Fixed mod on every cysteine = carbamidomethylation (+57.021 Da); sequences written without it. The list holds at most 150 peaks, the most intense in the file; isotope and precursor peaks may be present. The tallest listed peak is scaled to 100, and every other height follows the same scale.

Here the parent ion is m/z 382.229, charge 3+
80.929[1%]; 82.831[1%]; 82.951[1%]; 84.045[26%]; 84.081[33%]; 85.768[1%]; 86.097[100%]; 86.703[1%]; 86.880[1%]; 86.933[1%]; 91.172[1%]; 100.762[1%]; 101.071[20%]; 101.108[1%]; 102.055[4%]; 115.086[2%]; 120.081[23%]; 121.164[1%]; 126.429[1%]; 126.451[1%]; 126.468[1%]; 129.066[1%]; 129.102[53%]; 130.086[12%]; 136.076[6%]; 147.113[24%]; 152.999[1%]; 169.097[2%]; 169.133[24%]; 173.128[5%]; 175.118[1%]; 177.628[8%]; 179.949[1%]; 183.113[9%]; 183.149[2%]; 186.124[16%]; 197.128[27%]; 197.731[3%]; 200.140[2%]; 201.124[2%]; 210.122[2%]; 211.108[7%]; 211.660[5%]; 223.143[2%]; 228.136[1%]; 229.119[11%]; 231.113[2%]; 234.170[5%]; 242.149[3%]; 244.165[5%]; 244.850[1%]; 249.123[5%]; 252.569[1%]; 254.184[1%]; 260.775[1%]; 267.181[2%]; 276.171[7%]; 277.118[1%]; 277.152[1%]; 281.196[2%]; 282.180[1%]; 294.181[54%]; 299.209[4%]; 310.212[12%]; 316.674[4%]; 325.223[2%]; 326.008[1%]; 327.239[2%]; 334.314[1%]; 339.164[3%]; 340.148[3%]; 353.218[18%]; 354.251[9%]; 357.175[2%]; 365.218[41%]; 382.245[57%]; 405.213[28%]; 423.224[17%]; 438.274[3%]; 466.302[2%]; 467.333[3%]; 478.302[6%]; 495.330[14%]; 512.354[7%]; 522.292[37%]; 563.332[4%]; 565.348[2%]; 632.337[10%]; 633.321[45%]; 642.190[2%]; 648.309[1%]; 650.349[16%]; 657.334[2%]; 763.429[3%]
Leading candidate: GKPVIQVEFK (confidence 0.99)
Monoisotopic mass: 1143.6652 Da
Intensity explained: 81%
Cleavages seen: 7 of 9
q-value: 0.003
Source protein: Heat shock protein 70 (SMACR_08900, A0A8S8ZGZ7)
Location: 97-106
Taxon: Sordaria macrospora
Measured neutral mass: 1143.665 Da
Peptide ends: one end was not made by the enzyme
Interpreted peaks: 84.05 Imm-E-18, 84.08 Imm-K-17, 86.10 Imm-L/I, 101.07 Imm-Q, 101.11 Imm-K, 102.06 Imm-E, 120.08 Imm-F, 129.10 y1-18, 130.09 y1-17, 147.11 y1, 169.10 b2-17, 169.13 int PV-28, 183.11 b4-17^2+, 186.12 b2, 197.13 int PV, 200.14 int QV-28, 201.12 int VE-28, 211.11 int VE-18, 228.14 int QV, 229.12 int VE, 242.15 int IQ, 249.12 int EF-28, 276.17 y2-18, 277.12 int EF, 277.15 y2-17, 294.18 y2, 310.21 int PVI, 316.67 y5-18^2+, 325.22 int KPV, 339.16 int QVE-18, 353.22 b7-17^2+, 357.18 int QVE, 365.22 b4-17, 405.21 y3-18, 423.22 y3, 438.27 int PVIQ, 467.33 a5, 478.30 b5-17, 495.33 b5, 522.29 y4, 632.34 y5-18, 633.32 y5-17, 650.35 y5, 763.43 y6

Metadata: Species of origin: Sordaria macrospora. Proteins were subjected to digestion with trypsin.